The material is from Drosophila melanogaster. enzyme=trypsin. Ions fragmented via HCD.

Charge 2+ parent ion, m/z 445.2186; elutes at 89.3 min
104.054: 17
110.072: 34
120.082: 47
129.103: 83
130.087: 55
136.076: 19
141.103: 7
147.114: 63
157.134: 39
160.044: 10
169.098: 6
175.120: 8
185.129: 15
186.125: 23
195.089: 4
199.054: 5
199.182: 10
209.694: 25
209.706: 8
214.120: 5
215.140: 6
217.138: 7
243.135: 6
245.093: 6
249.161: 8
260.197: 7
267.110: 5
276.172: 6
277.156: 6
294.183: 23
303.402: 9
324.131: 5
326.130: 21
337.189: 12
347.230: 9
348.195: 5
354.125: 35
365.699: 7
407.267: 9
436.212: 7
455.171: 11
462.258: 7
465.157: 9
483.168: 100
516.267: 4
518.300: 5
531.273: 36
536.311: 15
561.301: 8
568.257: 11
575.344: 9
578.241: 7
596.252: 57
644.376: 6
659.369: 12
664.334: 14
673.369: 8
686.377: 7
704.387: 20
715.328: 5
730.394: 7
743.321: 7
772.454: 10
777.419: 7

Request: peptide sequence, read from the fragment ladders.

The precursor at m/z 445.2186, charge 2+, has a neutral mass of 888.423 Da.

y ladder as read from the C-terminus, with water plus a proton (19.018) as the base:
y1 147.114: +128.096 = K
y2 294.183: +147.069 = F
y3 407.267: +113.084 = L/I
y4 536.311: +129.044 = E
y5 673.369: +137.058 = H
y6 730.394: +57.025 = G
From the end of the y ladder to the whole peptide (MH+): 159.04 = M with the terminal +27.99

With a proton (1.007) as the starting point, the b ladder from the N-terminus reads:
b1 160.044: +159.037 = M with the terminal +27.99
b3 354.125: +194.081 = tentatively G + H, order unknown
b4 483.168: +129.043 = E
b5 596.252: +113.084 = L/I
b6 743.321: +147.069 = F
Last b ion to whole peptide (MH+, less water): 128.10 = K

Result: (+27.99)-MGHELFK, 888.416 Da (calculated). The mass differences alone cannot distinguish L from I.

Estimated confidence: probable
Ion assignments:
  104.05 immonium M
  110.07 immonium H
  120.08 immonium F
  129.10 y1-18
  130.09 y1-17
  147.11 y1
  160.04 b1
  195.09 internal-GH
  199.05 b2-18
  215.14 internal-EL-28
  243.14 internal-EL
  267.11 internal-HE
  276.17 y2-18
  277.16 y2-17
  294.18 y2
  324.13 internal-GHE
  326.13 a3
  337.19 y5^2
  354.13 b3
  365.70 y6^2
  407.27 y3
  436.21 precursor-18^2
  455.17 a4
  465.16 b4-18
  483.17 b4
  518.30 y4-18
  536.31 y4
  568.26 a5
  578.24 b5-18
  596.25 b5
  673.37 y5
  715.33 a6
  730.39 y6
  743.32 b6